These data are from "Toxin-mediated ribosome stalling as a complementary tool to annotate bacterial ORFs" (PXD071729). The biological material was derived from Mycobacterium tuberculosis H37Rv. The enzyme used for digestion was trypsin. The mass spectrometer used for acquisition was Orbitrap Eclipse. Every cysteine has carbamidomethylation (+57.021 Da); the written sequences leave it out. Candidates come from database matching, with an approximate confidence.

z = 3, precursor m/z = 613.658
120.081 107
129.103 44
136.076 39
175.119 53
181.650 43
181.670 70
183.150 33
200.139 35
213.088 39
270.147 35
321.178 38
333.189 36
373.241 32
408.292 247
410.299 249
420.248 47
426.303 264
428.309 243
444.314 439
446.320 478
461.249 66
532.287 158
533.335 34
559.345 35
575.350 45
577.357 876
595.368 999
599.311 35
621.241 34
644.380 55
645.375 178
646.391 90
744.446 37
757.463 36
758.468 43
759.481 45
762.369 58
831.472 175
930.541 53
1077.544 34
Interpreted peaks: 175.119 (y(1) +R), 333.189 (y(3) +GT), 461.249 (y(4) +Q), 532.287 (y(5) +A), 645.375 (y(6) +L), 744.446 (y(7) +V), 831.472 (y(8) +S), 930.541 (y(9) +V), 762.369 (b(7)), 120.081 (immonium F)
Best match: MFGIQNAFVSVLAQGTR
Confidence: high
Modified residues: none; Formula: C82H131N23O23S; Theoretical neutral mass: 1837.9509 Da; Share of listed intensity explained: 16%; Precursor neutral mass: 1837.952 Da; Order not shown by the fragments: M1-A7, G15-T16